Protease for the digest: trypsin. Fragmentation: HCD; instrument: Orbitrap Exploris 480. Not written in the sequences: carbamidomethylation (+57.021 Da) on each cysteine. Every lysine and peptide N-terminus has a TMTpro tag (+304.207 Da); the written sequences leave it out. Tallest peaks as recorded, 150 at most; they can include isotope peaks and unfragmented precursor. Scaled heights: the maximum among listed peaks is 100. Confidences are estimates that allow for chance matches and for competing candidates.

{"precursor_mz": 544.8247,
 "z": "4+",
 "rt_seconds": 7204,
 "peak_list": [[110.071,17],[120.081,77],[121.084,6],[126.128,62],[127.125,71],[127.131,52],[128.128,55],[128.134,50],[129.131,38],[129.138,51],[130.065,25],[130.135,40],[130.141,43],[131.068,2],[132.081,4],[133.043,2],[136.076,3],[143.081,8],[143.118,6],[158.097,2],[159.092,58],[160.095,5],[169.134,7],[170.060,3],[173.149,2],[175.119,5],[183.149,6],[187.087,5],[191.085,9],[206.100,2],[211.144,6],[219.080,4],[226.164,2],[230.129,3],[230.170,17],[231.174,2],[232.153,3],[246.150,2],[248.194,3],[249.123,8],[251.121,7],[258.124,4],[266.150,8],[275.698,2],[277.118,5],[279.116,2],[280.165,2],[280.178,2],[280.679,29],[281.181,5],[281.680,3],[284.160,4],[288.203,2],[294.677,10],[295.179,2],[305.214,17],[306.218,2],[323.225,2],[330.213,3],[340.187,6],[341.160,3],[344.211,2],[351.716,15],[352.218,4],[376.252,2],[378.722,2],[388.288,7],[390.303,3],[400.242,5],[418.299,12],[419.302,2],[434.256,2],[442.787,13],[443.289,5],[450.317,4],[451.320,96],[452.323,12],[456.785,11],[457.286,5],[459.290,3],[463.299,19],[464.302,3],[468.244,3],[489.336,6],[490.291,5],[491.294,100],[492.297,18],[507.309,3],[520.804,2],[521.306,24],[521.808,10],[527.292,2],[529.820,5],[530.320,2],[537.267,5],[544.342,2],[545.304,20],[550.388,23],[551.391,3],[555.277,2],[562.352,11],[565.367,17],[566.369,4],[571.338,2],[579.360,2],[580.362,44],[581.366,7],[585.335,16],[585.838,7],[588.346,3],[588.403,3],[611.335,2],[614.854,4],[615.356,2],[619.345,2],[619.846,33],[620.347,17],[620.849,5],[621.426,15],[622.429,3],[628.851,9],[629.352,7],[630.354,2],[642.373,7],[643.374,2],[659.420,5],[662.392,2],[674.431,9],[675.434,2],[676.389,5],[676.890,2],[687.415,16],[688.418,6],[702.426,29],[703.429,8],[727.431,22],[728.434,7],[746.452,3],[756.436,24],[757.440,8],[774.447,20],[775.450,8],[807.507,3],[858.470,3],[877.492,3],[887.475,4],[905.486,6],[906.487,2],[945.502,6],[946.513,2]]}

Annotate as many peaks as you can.
110.071 imm(H); 120.081 imm(F); 121.084 imm(F) isotope; 126.128 reporter ion; 127.125 reporter ion; 127.131 reporter ion; 128.128 reporter ion; 128.134 reporter ion; 129.131 reporter ion; 129.138 reporter ion; 130.135 reporter ion; 130.141 reporter ion; 159.092 imm(W); 160.095 imm(W) isotope; 183.149 internal PL-CO; 211.144 internal PL; 226.164 y1 2+; 230.129 internal WA-CO; 258.124 internal WA; 275.698 y2 2+; 305.214 tag ion; 306.218 tag ion isotope; 340.187 internal PLE; 351.716 b3 2+; 352.218 b3 2+ isotope; 390.303 a1; 400.242 b4 2+; 418.299 b1; 419.302 b1 isotope; 451.320 y1; 452.323 y1 isotope; 456.785 b5 2+; 457.286 b5 2+ isotope; 468.244 internal PLEQ; 521.306 b6 2+; 521.808 b6 2+ isotope; 550.388 y2; 551.391 y2 isotope; 555.277 internal PLEQS; 565.367 b2; 566.369 b2 isotope; 585.335 b7 2+; 585.838 b7 2+ isotope; 619.846 b8-H2O 2+; 620.347 b8-H2O 2+ isotope; 620.849 b8-H2O 2+ 2nd isotope; 621.426 y3; 622.429 y3 isotope; 628.851 b8 2+; 629.352 b8 2+ isotope; 674.431 a3; 675.434 a3 isotope; 676.389 b9-H2O 2+; 676.890 b9-H2O 2+ isotope; 702.426 b3; 703.429 b3 isotope; 807.507 y4

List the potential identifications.
LFHPLEQSIWAVK (99%)
Probably co-isolated: WPVSMFEK (3+), giving 580.362 y2; 588.346 b2; 687.415 b3; 727.431 y3; 774.447 b4; 858.470 y4; 905.486 b5; 945.502 y5